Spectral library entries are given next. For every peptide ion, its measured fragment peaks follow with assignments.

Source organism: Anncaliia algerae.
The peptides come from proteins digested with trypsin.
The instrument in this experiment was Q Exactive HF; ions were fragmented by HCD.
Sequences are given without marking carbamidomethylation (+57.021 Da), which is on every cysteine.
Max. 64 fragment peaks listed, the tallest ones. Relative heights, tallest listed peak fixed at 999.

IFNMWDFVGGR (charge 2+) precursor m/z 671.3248
104.480 110
105.469 125
120.081 999 imm(F)
121.048 119
129.102 194
135.675 129
219.149 143 int(FV-CO)
233.165 441 a2
247.146 180 int(FV)
261.159 195 b2
289.161 165 y3
329.688 125
375.201 234 b3
535.297 344 y5
550.116 145
582.073 146
650.314 301 y6
836.405 382 y7
967.457 175 y8
1081.481 215 y9
1228.473 135
P(correct): 99%